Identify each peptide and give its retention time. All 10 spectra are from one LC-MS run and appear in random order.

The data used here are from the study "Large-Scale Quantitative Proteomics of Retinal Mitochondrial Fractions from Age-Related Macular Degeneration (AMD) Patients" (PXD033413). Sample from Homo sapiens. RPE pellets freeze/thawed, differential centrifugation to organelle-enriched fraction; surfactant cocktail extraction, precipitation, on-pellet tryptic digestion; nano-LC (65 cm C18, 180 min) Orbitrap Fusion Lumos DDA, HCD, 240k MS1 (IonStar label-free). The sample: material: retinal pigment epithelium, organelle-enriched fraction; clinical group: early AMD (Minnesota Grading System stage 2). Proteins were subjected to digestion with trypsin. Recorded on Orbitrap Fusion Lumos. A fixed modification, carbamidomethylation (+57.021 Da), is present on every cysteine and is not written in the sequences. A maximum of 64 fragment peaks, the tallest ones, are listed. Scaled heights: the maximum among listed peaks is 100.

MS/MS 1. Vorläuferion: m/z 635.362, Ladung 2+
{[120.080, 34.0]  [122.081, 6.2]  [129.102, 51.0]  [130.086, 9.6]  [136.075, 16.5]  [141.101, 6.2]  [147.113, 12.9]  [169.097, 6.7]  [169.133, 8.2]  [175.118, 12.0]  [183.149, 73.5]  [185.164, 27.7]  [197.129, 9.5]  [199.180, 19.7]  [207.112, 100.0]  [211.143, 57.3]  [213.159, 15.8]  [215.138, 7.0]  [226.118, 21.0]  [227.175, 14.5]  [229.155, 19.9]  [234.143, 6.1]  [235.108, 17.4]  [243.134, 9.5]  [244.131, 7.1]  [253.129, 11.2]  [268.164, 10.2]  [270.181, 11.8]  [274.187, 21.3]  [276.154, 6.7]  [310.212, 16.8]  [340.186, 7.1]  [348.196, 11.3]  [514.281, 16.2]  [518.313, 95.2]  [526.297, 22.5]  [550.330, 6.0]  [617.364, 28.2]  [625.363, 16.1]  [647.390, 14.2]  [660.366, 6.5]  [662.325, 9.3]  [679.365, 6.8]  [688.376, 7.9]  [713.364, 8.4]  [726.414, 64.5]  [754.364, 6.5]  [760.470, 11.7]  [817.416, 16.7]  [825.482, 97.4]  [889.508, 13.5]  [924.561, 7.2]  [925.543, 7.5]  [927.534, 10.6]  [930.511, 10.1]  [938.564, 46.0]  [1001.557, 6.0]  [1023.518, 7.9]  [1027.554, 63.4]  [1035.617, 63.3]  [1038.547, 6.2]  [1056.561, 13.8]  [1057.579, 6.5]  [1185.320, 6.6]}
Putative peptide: SFPLVTVHLEK
Probability correct: 99%
Runners-up: -
Fragment annotation: imm F at 120.080, y1-H2O at 129.102, y1-NH3 at 130.086, y1 at 147.113, int. PL-CO at 183.149, int. LV-CO at 185.164, a2 at 207.112, int. PL at 211.143, int. LV at 213.159, int. LE-CO at 215.138, b2 at 235.108, int. LE at 243.134, y2 at 276.154, int. PLV at 310.212, y9(2+) at 518.313, y4 at 526.297, y5 at 625.363, int. PLVTVH at 647.390, y6 at 726.414, y7 at 825.482, y8 at 938.564, y9 at 1035.617
Eluted at 76.3 min

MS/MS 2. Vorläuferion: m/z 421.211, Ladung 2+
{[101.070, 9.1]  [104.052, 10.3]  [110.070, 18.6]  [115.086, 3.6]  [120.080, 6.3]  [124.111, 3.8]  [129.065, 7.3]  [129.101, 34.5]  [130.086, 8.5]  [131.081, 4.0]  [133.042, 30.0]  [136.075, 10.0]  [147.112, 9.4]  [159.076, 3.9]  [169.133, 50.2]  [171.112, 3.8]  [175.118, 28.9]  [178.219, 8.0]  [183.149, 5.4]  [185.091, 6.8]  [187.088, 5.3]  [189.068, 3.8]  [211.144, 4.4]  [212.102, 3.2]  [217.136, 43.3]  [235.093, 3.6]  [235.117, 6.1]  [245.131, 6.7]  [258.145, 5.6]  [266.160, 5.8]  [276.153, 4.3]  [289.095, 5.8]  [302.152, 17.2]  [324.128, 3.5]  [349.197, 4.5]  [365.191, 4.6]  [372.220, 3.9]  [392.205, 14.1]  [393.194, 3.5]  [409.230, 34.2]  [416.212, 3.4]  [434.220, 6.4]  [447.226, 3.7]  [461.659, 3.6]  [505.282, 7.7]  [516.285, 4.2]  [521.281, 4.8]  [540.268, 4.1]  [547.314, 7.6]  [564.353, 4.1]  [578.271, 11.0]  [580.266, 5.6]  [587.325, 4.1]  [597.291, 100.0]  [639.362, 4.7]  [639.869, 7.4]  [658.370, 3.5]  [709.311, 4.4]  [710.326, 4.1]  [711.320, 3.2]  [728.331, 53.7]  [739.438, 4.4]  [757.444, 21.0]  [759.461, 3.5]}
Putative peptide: IMGMPHR
Probability correct: 98%
Runners-up: -
Fragment annotation: imm M at 104.052, imm H at 110.070, y1 at 175.118, int. MG at 189.068, a2 at 217.136, int. PH at 235.117, b2 at 245.131, b3 at 302.152, y3-NH3 at 392.205, y3 at 409.230, y4 at 540.268, y5-NH3 at 580.266, y5 at 597.291, y6 at 728.331
Eluted at 28.0 min

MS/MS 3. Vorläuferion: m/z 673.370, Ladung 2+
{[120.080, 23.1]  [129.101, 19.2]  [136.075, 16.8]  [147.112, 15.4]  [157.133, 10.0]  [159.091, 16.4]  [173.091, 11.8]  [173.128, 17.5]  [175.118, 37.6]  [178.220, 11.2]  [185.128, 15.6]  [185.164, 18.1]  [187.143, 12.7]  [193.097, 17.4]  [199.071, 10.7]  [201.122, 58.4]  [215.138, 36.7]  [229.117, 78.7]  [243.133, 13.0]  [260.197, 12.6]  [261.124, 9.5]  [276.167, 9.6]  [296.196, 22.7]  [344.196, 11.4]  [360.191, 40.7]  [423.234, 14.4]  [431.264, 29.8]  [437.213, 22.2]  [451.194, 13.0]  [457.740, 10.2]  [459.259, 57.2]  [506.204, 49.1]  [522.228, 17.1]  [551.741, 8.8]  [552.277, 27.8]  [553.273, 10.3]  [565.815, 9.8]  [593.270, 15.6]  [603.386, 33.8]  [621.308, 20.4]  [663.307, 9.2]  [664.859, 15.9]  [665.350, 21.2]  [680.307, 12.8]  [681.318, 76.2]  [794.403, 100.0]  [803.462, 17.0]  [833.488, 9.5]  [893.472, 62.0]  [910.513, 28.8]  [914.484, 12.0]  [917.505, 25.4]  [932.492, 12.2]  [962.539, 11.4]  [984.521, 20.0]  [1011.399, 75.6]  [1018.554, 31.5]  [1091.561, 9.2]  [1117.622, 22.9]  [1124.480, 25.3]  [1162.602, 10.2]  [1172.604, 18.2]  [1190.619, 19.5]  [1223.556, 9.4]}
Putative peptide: VEVTNEAPFVLK
Probability correct: 99%
Runners-up: -
Fragment annotation: imm F at 120.080, y1-H2O at 129.101, y1 at 147.112, a2 at 201.122, b2 at 229.117, y2 at 260.197, int. PFV at 344.196, y8(2+) at 459.259, y5 at 603.386, precursor-NH3(2+) at 664.859, y7 at 803.462, y8 at 917.505, y9 at 1018.554, y10 at 1117.622
Eluted at 80.1 min

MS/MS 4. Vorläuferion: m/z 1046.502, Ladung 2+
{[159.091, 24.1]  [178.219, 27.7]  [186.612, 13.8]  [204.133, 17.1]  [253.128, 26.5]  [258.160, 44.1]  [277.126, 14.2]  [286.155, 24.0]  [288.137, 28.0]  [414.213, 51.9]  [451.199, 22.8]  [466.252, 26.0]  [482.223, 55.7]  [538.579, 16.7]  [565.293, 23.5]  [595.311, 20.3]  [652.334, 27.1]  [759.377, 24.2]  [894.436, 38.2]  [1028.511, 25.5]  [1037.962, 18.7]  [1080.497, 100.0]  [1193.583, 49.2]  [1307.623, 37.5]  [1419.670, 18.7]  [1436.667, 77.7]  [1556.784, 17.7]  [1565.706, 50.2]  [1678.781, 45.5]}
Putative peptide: WVQLEENLGENGAWGRPH
Probability correct: 99%
Runners-up: -
Fragment annotation: imm W at 159.091, y2 at 253.128, a2 at 258.160, b2 at 286.155, b3 at 414.213, y4 at 466.252, y5 at 652.334, y8 at 894.436, y10 at 1080.497, y11 at 1193.583, y12 at 1307.623, y13 at 1436.667, y14 at 1565.706, y15 at 1678.781
Eluted at 81.3 min

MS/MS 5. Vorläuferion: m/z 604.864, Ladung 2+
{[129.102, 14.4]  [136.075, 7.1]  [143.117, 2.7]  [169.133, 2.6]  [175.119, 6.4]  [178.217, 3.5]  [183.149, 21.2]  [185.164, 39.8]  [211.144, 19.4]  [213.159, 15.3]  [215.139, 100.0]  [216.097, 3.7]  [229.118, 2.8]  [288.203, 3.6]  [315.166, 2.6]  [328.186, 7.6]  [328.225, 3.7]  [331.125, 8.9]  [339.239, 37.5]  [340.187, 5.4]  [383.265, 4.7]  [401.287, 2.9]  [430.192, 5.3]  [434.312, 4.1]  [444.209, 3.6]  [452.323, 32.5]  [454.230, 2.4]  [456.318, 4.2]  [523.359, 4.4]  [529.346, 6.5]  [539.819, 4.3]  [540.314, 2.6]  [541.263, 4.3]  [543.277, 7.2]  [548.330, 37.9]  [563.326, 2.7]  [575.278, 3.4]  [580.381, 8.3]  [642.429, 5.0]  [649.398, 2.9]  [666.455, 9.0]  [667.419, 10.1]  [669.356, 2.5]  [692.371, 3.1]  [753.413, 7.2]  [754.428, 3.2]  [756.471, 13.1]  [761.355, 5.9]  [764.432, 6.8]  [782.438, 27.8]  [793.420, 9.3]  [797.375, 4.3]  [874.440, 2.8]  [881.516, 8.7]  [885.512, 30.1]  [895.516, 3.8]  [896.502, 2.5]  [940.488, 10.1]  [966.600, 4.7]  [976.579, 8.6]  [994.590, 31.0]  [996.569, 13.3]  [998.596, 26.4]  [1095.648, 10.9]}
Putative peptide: VLDSGAPIKIPV
Probability correct: 99%
Runners-up: -
Fragment annotation: a2 at 185.164, b2 at 213.159, y2 at 215.139, int. SGA at 216.097, b3 at 328.186, y3 at 328.225, int. DSGA at 331.125, int. PIK at 339.239, int. PIKI at 452.323, b5-H2O at 454.230, y4 at 456.318, b6 at 543.277, y6 at 666.455, b8 at 753.413, b9 at 881.516, a10 at 966.600, b10-H2O at 976.579, b10 at 994.590, y10 at 996.569
Eluted at 97.3 min

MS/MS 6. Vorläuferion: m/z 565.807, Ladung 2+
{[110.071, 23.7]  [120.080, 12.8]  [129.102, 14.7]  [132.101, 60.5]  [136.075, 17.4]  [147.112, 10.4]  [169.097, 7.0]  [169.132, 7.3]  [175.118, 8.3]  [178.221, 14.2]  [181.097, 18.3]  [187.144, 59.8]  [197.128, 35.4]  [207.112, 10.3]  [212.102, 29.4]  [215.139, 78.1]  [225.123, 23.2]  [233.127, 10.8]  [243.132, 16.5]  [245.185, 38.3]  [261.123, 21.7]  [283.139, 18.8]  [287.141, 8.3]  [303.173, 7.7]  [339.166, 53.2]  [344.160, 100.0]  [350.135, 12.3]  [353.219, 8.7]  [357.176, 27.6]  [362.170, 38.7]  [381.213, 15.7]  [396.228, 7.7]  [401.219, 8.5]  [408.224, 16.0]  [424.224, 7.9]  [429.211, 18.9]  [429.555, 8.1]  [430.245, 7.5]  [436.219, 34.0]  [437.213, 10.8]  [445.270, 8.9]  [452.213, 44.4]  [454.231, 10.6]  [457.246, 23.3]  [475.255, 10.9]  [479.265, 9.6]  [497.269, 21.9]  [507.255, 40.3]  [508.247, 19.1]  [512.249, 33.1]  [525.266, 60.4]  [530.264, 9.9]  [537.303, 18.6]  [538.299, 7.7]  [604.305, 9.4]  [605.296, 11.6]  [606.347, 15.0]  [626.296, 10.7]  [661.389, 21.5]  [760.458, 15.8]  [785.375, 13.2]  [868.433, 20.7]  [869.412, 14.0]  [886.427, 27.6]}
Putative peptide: EINPAPYTII
Probability correct: 99%
Runners-up: -
Fragment annotation: y1 at 132.101, imm Y at 136.075, int. PA at 169.097, int. NP at 212.102, a2 at 215.139, b2-H2O at 225.123, int. PY-CO at 233.127, b2 at 243.132, y2 at 245.185, int. PY at 261.123, int. NPA at 283.139, b3-H2O at 339.166, int. PYT-H2O at 344.160, b3 at 357.176, int. PYT at 362.170, int. PAPY at 429.211, b4-H2O at 436.219, b4 at 454.231, int. PYTI at 475.255, a5 at 497.269, b5-H2O at 507.255, b5 at 525.266, b6-H2O at 604.305, b6-NH3 at 605.296, y5 at 606.347, b7 at 785.375, b8 at 886.427
Eluted at 116.0 min

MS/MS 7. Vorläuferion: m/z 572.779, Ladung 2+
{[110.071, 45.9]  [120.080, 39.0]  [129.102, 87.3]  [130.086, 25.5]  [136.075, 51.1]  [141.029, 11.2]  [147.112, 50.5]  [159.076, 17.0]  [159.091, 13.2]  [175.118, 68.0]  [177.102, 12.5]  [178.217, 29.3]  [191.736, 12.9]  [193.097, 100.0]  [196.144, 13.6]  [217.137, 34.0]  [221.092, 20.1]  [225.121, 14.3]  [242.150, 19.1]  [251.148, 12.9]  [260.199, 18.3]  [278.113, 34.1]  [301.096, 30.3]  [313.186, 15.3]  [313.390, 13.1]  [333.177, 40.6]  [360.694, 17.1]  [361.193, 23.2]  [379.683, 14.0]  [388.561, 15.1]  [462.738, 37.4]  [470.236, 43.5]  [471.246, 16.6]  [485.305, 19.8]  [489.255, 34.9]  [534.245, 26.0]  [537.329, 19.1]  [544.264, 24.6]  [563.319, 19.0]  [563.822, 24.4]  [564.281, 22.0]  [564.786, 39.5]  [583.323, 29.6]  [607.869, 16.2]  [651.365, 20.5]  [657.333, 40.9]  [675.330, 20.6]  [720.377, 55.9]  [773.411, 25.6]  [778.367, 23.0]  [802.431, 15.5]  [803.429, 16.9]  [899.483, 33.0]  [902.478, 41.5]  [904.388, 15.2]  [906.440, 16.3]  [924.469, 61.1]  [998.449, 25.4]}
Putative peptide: GYGFHLHGEK
Probability correct: 99%
Runners-up: -
Fragment annotation: imm H at 110.071, imm F at 120.080, y1-H2O at 129.102, y1-NH3 at 130.086, imm Y at 136.075, y1 at 147.112, a2 at 193.097, b2 at 221.092, int. HL at 251.148, b3 at 278.113, y3 at 333.177, y6(2+) at 360.694, y8(2+) at 462.738, y4 at 470.236, y9(2+) at 544.264, y5 at 583.323, b6 at 675.330, y6 at 720.377, y8 at 924.469, b9 at 998.449
Eluted at 27.8 min

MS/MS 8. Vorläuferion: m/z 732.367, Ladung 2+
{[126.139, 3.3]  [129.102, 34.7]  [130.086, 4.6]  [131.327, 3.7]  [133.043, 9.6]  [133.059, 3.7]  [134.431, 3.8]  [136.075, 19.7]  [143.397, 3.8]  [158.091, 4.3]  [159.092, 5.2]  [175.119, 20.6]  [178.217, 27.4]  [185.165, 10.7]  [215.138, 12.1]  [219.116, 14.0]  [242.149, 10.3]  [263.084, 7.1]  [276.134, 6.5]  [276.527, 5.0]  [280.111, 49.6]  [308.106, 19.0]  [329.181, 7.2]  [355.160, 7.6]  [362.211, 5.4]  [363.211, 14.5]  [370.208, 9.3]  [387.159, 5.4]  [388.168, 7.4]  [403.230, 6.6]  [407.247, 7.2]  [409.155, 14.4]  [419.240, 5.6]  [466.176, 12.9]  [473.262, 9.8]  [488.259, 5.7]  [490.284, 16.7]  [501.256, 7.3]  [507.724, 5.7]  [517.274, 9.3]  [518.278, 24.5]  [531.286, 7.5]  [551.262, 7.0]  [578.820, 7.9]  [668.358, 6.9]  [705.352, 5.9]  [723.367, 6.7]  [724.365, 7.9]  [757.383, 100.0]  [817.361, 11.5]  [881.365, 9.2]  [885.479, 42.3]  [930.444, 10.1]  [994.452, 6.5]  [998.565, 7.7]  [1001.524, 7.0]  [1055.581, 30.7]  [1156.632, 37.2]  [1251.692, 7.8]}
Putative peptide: CFTGLKPEQVER
Probability correct: 99%
Runners-up: -
Fragment annotation: a1 at 133.043, y1-NH3 at 158.091, y1 at 175.119, a2 at 280.111, b2 at 308.106, int. PEQ at 355.160, y3 at 403.230, b3 at 409.155, b4 at 466.176, y4 at 531.286, y10(2+) at 578.820, precursor-H2O(2+) at 723.367, y6 at 757.383, y7 at 885.479, y8 at 998.565, y9 at 1055.581, y10 at 1156.632
Eluted at 105.9 min

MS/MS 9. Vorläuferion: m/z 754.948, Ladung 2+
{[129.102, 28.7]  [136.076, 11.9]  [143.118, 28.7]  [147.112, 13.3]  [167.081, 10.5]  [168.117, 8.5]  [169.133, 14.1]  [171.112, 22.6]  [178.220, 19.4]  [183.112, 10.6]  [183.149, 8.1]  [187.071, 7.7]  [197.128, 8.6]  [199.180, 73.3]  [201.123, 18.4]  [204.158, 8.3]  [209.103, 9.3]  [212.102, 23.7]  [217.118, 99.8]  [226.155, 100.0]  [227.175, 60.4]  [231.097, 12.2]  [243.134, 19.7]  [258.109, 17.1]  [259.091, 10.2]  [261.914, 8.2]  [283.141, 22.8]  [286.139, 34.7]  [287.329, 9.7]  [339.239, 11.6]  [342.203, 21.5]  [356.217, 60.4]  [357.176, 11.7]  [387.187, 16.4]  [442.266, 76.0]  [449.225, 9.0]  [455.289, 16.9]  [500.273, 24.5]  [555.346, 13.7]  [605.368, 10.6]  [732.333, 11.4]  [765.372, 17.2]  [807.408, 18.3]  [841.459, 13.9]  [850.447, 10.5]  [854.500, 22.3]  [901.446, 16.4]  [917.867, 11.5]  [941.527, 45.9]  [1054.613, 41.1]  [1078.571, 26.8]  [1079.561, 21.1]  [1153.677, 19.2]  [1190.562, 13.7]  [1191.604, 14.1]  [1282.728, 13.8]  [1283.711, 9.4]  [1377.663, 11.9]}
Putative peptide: LLEVLSGEILPKPT
Probability correct: 99%
Runners-up: -
Fragment annotation: int. LS-H2O at 183.112, int. GE at 187.071, a2 at 199.180, int. LS at 201.123, y2 at 217.118, int. PK at 226.155, b2 at 227.175, int. LE at 243.134, int. LPK at 339.239, int. LEV at 342.203, b3 at 356.217, int. LSGE at 387.187, y4 at 442.266, b4 at 455.289, y5 at 555.346, b8 at 841.459, y8 at 854.500, y9 at 941.527, y10 at 1054.613, y11 at 1153.677, y12 at 1282.728
Eluted at 122.3 min

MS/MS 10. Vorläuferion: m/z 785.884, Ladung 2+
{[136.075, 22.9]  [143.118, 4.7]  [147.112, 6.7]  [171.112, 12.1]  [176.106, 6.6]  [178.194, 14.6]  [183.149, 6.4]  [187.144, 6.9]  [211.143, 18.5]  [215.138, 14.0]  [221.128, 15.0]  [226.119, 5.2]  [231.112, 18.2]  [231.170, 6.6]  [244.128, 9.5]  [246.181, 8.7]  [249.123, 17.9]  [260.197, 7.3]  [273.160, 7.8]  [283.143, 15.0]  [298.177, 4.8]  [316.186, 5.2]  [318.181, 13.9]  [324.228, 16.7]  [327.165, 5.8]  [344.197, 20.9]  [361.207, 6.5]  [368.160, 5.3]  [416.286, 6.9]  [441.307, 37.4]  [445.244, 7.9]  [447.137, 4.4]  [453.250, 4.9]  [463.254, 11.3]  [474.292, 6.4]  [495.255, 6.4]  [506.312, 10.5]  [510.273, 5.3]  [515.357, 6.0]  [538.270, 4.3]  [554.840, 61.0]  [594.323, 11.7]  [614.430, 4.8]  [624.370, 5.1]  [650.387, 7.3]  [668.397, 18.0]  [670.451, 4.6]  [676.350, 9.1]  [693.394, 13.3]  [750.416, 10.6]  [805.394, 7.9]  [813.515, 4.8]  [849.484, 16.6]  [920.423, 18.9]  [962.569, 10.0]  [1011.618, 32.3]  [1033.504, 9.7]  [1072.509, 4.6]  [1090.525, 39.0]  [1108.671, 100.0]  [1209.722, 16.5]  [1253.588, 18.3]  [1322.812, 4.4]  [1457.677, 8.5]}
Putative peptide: LGFYGLDESDLDKV
Probability correct: 99%
Runners-up: -
Fragment annotation: imm Y at 136.075, a2 at 143.118, b2 at 171.112, y2 at 246.181, b3 at 318.181, y3 at 361.207, int. GFY at 368.160, int. DESD at 447.137, y4 at 474.292, a5 at 510.273, b5 at 538.270, y6 at 676.350, y7 at 805.394, y8 at 920.423, y9 at 1033.504, y10-H2O at 1072.509, y10 at 1090.525, y11 at 1253.588, y13 at 1457.677
Eluted at 116.7 min